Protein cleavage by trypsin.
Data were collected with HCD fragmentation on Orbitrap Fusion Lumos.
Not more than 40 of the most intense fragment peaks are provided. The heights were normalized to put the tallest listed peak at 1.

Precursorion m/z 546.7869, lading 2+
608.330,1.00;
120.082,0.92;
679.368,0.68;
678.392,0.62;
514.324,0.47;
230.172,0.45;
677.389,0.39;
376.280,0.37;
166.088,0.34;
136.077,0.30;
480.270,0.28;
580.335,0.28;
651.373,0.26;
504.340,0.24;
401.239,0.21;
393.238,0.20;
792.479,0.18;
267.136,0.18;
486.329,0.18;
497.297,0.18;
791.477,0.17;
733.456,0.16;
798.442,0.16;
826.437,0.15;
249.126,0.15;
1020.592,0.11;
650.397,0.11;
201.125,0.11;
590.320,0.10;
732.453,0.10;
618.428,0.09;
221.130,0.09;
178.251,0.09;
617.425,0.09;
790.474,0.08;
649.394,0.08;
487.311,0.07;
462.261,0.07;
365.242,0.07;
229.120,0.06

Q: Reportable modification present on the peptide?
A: Yes. Modification list: a TMT 6/10/11-plex tag on the N-terminus.

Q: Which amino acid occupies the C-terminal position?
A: Phenylalanine, F.

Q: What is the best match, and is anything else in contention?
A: [TMT6plex]-YSQAFTF (99%)

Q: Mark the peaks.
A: 166.088 is y1; 267.136 is y2; 393.238 is b1; 480.270 is b2; 608.330 is b3; 679.368 is b4; 826.437 is b5; 249.126 is y2-H2O; 462.261 is b2-H2O; 590.320 is b3-H2O; 365.242 is a1; 580.335 is a3; 651.373 is a4; 798.442 is a5; 120.082 is imm(F); 136.077 is imm(Y); 230.172 is tag ion

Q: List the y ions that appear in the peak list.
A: y1 and y2.